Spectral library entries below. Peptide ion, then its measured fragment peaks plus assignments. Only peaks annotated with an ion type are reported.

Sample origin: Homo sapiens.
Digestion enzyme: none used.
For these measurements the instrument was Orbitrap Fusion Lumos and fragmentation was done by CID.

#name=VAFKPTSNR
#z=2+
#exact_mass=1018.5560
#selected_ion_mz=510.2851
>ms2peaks
MZ = 276.170; rel_int = 17; ion = internal FK
MZ = 287.650; rel_int = 1; ion = y5^2
MZ = 318.180; rel_int = 4; ion = b3
MZ = 351.697; rel_int = 5; ion = y6^2
MZ = 425.231; rel_int = 10; ion = y7^2
MZ = 446.275; rel_int = 1; ion = b4
MZ = 460.750; rel_int = 8; ion = y8^2
MZ = 477.237; rel_int = 1; ion = y4
MZ = 556.283; rel_int = 3; ion = y5-H2O
MZ = 557.268; rel_int = 2; ion = y5-NH3
MZ = 574.293; rel_int = 100; ion = y5
MZ = 702.389; rel_int = 8; ion = y6
MZ = 849.456; rel_int = 5; ion = y7
P(correct): 99%